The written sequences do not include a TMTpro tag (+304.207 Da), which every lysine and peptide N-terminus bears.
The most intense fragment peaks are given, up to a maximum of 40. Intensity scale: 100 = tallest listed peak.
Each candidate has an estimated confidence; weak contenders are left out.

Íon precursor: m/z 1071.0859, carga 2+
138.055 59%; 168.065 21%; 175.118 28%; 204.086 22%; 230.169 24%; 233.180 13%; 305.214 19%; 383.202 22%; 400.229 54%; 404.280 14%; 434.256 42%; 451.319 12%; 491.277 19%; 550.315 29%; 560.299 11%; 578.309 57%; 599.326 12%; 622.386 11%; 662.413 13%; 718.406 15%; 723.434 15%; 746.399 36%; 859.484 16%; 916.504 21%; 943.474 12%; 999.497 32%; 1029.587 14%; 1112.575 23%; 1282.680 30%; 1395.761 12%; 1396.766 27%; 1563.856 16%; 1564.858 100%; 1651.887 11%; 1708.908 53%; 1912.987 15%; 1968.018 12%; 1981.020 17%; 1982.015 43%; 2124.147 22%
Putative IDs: {"EGSPALGLLGGSQAAQPGAR": "99%"}
Modified residues: only the fixed ones | Chemical formula: C85[13C]7H154N26[15N]2O30 | Calculated monoisotopic mass: 2140.1561 Da | Precursor error: +0.5 ppm | Cleavages seen: 11 of 19 | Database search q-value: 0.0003 | Organism: Mus musculus
Ion assignments:
- 175.118: y(1) +R
- 400.229: y(4) +PGA
- 599.326: y(6) +AQ
- 999.497: y(11)
- 1112.575: y(12) +L
- 1282.680: y(14) +GL
- 1395.761: y(15) +L
- 1563.856: y(17) +PA
- 434.256: b(1) +E
- 491.277: b(2) +G
- 578.309: b(3) +S
- 746.399: b(5) +PA
- 859.484: b(6) +L
- 916.504: b(7) +G
- 1029.587: b(8) +L
- 383.202: y(4)-NH3
- 560.299: b(3)-H2O
- 550.315: a(3)
- 718.406: a(5)
- 305.214: cleaved tag

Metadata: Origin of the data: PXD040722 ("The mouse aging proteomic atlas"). Material from Mus musculus was analysed. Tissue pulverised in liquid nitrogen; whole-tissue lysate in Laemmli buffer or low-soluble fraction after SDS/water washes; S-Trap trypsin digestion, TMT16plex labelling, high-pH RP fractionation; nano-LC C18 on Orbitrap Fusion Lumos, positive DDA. enzyme=trypsin. The peptides were measured on Orbitrap Fusion Lumos.